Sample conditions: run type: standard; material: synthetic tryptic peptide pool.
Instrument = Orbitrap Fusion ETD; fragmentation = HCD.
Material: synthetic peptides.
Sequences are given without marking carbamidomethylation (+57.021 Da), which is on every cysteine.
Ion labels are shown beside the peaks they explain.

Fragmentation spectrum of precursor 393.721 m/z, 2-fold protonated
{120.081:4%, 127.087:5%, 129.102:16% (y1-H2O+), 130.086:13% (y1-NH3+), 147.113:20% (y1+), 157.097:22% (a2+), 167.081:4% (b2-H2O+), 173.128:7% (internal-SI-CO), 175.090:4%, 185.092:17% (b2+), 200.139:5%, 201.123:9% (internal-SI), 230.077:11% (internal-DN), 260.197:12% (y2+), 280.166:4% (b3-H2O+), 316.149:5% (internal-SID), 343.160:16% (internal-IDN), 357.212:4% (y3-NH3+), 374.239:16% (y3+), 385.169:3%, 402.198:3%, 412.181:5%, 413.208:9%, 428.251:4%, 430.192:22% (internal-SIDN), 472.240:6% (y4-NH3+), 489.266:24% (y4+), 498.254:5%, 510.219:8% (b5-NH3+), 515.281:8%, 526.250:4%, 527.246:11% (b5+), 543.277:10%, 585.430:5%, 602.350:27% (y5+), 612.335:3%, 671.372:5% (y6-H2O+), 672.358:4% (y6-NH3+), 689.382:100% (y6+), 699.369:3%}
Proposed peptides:
  PSIDNIK (99%)
Elemental formula: C34H59N9O12; Theoretical neutral mass: 785.4283 Da; Peptide ends: one end was not made by the enzyme; Residues whose order the peaks leave open: none